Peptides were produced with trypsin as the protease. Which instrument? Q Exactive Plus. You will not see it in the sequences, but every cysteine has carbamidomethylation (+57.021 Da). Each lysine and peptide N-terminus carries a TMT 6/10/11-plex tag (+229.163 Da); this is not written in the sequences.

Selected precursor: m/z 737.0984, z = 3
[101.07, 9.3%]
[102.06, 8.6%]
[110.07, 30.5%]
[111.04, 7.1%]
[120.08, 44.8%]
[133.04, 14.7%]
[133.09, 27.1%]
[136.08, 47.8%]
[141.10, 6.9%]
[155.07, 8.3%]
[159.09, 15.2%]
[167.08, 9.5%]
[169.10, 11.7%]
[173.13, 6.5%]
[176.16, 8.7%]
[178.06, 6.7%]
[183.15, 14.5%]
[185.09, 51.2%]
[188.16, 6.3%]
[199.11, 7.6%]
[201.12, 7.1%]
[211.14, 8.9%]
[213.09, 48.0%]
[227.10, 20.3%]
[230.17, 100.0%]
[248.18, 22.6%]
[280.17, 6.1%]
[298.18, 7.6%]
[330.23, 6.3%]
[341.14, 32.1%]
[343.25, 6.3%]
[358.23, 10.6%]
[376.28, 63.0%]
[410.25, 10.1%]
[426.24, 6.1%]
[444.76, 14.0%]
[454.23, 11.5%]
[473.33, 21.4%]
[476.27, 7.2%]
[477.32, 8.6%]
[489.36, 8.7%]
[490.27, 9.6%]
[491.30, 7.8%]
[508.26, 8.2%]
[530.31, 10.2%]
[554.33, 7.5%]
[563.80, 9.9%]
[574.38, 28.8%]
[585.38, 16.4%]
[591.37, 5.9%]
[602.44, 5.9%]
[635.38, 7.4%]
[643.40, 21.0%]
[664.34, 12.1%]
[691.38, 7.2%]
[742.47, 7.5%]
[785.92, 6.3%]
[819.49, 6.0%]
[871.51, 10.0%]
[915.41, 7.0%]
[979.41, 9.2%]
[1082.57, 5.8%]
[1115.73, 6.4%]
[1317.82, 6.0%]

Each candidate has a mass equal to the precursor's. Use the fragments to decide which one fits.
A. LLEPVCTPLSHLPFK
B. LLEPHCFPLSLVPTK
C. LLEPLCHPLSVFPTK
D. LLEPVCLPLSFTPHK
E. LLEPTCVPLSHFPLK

B, LLEPHCFPLSLVPTK. Counting the matched b and y ions gives 3 for A, 9 for B, 5 for C, 3 for D and 4 for E.

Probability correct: 0.99
Matched peaks: y1 at 376.28; y2 at 477.32; y3 at 574.38; b1 at 343.25; b3 at 585.38; b5 at 819.49; b5++ at 410.25; b6++ at 490.27; b7++ at 563.80; internal PLS-H2O at 280.17; internal PLS at 298.18; imm(E) at 102.06; imm(H) at 110.07; imm(F) at 120.08; imm(C(cam)) at 133.04; tag ion at 230.17
Probably co-isolated: QTALVELLK [z=2] - y2 at 489.36; b3 at 530.31; y3 at 602.44; b4 at 643.40; b5 at 742.47; b6 at 871.51; y8 at 1115.73